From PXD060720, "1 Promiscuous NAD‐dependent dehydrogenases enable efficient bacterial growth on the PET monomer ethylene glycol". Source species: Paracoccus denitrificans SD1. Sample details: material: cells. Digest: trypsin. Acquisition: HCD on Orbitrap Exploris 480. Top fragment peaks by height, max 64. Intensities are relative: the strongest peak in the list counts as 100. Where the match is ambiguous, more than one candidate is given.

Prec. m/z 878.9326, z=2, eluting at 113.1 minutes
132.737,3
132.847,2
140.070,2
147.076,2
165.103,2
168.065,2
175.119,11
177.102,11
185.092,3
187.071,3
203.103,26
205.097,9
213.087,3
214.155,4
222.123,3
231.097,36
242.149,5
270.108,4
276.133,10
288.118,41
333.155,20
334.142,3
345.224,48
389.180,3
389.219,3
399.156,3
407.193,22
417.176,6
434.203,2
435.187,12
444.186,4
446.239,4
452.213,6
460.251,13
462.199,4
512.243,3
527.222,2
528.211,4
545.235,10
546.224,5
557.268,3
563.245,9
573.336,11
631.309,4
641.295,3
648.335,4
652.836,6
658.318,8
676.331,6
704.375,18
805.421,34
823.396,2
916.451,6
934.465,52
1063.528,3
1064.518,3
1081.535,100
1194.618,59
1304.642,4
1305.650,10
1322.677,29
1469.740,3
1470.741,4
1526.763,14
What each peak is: y1 +R (175.119) | y3 +GL (345.224) | y4 +D (460.251) | y5 +L (573.336) | y6 +M (704.375) | y7 +T (805.421) | y8 +E (934.465) | y9 +F (1081.535) | y10 +L (1194.618) | y11 +Q (1322.677) | y12 +F (1469.740) | y13 +G (1526.763) | b2 +TE (231.097) | b3 +G (288.118) | b4 +F (435.187) | b5 +Q (563.245) | b6 +L (676.331) | b7 +F (823.396) | y8-H2O (916.451) | y9-H2O (1063.528) | y11-NH3 (1305.650) | y11-H2O++ (652.836) | b2-H2O (213.087) | b3-H2O (270.108) | b4-H2O (417.176) | b5-H2O (545.235) | b5-NH3 (546.224) | b6-H2O (658.318) | a2 (203.103) | a4 (407.193) | a6 (648.335) | internal GF-CO (177.102) | internal EG (187.071) | internal GF (205.097) | internal QL-CO (214.155) | internal QL (242.149) | internal FQ (276.133) | internal GFQ (333.155) | internal EGF (334.142) | internal FQL (389.219) | internal GFQL (446.239) | internal EGFQ (462.199) | y12 13C (1470.741)
ID: TEGFQLFETMLDGLR, probability 0.99
Modified residues: none | Formula: C78H121N19O25S | Share of listed intensity explained: 91% | Species: Paracoccus denitrificans | Precursor neutral mass: 1755.851 Da | Order not fixed by the main ion series: T1-E2, G13-L14